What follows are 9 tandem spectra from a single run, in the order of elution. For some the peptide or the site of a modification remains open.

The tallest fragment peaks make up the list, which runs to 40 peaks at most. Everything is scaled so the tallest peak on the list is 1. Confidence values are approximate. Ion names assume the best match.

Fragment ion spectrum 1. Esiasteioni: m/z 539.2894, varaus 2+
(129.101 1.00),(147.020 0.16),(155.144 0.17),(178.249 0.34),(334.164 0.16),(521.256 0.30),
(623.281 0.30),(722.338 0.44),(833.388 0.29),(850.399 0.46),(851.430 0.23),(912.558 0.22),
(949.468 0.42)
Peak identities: 623.281 y5 | 722.338 y6 +V | 850.399 y7 +Q | 949.468 y8 +V | 129.101 y1-H2O | 833.388 y7-NH3
Sequence: KVQVSC[+71.0371]NTK
Confidence in the match: fairly confident

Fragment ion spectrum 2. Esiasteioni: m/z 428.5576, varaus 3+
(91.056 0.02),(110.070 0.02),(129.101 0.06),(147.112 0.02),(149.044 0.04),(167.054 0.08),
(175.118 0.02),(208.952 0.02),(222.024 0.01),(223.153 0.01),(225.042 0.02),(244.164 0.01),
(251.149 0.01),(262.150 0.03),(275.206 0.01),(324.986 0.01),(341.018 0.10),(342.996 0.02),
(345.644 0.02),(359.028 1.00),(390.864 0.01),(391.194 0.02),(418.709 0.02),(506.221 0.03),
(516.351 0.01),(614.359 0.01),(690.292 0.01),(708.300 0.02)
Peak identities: 147.112 y1 +K | 275.206 y2 +K | 516.351 y4 +LQ | 390.864 y10^3 | 251.149 b2 +IH | 129.101 y1-H2O | 223.153 a2 | 110.070 immonium H
Sequence: IHDDESALQKK
Confidence in the match: fairly confident
Mods: none; Calculated mass: 1282.6517 Da; Bonds covered: 5 of 10; Order not shown by the fragments: D3-A7, L8-Q9

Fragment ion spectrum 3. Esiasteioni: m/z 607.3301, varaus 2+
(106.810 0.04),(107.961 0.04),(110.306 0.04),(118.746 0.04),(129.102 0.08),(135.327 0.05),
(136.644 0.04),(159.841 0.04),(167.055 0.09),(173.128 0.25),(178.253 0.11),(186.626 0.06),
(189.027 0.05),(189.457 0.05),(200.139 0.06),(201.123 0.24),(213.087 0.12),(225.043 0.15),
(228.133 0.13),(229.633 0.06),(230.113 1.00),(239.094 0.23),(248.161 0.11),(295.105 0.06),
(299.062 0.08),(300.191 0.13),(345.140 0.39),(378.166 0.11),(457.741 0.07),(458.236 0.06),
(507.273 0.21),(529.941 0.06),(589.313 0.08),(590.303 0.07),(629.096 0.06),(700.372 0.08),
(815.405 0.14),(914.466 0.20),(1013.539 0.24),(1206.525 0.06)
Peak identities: 700.372 y6 | 815.405 y7 +D | 914.466 y8 +V | 457.741 y8^2 | 1013.539 y9 +V | 507.273 y9^2 | 201.123 b2 +TV | 300.191 b3 +V | 173.128 a2
Sequence: TVVVDDQGKPR
Confidence in the match: fairly confident
Mods: none; Calculated mass: 1212.6463 Da; Bonds covered: 4 of 10; Order not shown by the fragments: T1-V2, D6-R11

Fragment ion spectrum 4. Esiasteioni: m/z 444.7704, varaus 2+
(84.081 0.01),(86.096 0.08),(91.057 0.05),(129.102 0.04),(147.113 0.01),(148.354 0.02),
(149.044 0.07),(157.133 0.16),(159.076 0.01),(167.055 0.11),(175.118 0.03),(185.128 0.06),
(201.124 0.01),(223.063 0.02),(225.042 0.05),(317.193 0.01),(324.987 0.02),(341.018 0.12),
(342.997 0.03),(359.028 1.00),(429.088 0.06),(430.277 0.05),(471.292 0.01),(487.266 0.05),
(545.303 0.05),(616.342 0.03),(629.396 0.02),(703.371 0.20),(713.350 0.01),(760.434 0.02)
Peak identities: 175.118 y1 +R | 629.396 y5 | 760.434 y6 +M | 84.081 immonium K-NH3 | 86.096 immonium L/I
Sequence: KMVEILR
Confidence in the match: fairly confident
Mods: none; Calculated mass: 887.5263 Da; Bonds covered: 3 of 6; Order not shown by the fragments: V3-L6

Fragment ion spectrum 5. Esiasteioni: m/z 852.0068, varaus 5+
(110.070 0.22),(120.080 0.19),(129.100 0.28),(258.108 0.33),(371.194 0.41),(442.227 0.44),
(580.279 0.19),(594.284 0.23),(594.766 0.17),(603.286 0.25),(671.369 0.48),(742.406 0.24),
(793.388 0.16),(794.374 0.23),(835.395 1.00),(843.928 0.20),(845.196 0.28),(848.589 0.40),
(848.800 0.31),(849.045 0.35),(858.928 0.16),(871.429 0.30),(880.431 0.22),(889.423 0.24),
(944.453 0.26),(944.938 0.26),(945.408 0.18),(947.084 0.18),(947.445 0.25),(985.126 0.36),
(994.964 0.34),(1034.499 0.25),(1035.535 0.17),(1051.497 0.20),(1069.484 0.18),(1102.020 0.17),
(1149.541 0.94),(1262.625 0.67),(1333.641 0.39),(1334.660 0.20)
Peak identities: 835.395 y7 | 794.374 y15^2 | 944.453 y18^2 +GDK | 994.964 y19^2 +T | 1051.497 y20^2 +L | 1102.020 y21^2 +T | 793.388 b7 | 603.286 b10^2 +QFH | 889.423 b16^2 | 594.284 b10-H2O^2 | 594.766 b10-NH3^2 | 880.431 b16-H2O^2 | 1069.484 b19-NH3^2 | 848.589 p-NH3^5 | 110.070 immonium H | 120.080 immonium F
Sequence: EGKDTYVQFHVLSDTGFETLTGDKAAELSGSHPDYNQAK
Confidence in the match: tentative

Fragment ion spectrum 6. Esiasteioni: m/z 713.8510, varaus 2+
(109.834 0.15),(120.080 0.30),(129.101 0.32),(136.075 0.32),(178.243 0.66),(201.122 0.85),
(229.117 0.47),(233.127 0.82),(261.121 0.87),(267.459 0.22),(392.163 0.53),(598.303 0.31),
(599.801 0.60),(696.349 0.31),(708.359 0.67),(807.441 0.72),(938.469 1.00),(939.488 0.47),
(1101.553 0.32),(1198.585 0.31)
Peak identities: 708.359 y6 | 807.441 y7 +V | 938.469 y8 +M | 1101.553 y9 +Y | 1198.585 y10 +P | 599.801 y10^2 | 229.117 b2 +DI | 129.101 y1-H2O | 201.122 a2 | 233.127 internal-PY-CO | 261.121 internal-PY | 392.163 internal-PYM | 136.075 immonium Y
Sequence: DIPYMVSDVM(ox)LK
Confidence in the match: fairly confident
Mods: oxidation on M10; Calculated mass: 1425.6884 Da; Bonds covered: 5 of 11; Order not shown by the fragments: D1-I2, S7-K12

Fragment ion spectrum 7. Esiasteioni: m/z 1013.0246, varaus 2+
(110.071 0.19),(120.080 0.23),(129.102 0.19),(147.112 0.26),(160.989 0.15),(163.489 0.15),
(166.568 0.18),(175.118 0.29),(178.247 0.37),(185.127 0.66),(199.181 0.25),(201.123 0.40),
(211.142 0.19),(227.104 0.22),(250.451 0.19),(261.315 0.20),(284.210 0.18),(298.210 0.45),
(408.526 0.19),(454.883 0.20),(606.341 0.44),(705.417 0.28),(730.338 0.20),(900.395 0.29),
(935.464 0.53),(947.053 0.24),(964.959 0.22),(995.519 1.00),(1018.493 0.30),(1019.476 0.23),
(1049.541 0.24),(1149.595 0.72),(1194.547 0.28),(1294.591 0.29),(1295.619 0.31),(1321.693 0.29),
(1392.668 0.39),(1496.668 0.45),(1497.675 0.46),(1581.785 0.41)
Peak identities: 147.112 y1 +K | 606.341 y6 | 705.417 y7 +V | 935.464 y9 +DD | 1149.595 y11 +TI | 1392.668 y13 +NE | 185.127 b2 +LA | 298.210 b3 +L | 129.102 y1-H2O | 120.080 immonium F
Sequence: LALFSTNETIDDVSTASIK
Confidence in the match: fairly confident
Mods: none; Calculated mass: 2024.0314 Da; Bonds covered: 8 of 18; Order not shown by the fragments: L1-A2, F4-T6, N7-E8, T9-I10, S14-I18

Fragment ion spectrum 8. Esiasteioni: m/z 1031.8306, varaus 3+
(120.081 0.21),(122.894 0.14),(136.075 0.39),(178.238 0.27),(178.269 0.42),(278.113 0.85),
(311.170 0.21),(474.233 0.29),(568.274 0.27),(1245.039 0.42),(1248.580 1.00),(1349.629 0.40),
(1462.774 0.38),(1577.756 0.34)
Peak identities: 1248.580 y10 | 1349.629 y11 +T | 1577.756 y13 +DL | 278.113 b2 +YN | 474.233 b4-H2O | 120.081 immonium F | 136.075 immonium Y
Sequence: YNLTISTSFDNFLDLTPSEEKESLC[+71.0371]R
Confidence in the match: tentative

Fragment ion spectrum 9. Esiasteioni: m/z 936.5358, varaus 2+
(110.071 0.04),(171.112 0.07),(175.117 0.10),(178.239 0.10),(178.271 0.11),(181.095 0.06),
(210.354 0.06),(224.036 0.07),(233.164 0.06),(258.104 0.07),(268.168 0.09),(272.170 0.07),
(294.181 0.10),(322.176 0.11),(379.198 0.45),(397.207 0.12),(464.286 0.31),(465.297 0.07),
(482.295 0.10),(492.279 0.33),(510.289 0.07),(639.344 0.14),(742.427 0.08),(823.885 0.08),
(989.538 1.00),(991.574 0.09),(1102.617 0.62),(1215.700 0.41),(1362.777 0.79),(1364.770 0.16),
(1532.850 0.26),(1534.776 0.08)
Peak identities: 175.117 y1 +R | 989.538 y8 | 1102.617 y9 +L | 1215.700 y10 +I | 1362.777 y11 +F | 397.207 b4 | 510.289 b5 +I | 322.176 b3-H2O | 379.198 b4-H2O | 492.279 b5-H2O | 639.344 b6-H2O | 482.295 a5 | 171.112 internal-IG
Sequence: EPIGIFILPNETLFIR
Confidence in the match: fairly confident
Mods: none; Calculated mass: 1871.0557 Da; Bonds covered: 6 of 15; Order not shown by the fragments: E1-G4, P9-I15

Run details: Yeast (Saccharomyces cerevisiae) strains expressing HA-tagged Tom40 or a Tom40-18 variant were compared with a pdr5-deletion strain carrying the empty p426-ADH vector, four replicates each. The design likely probes proteins associated with the mitochondrial outer membrane translocase Tom40. Recorded for this sample: organism: Saccharomyces cerevisiae. The digest was prepared with trypsin. Acquired with HCD fragmentation.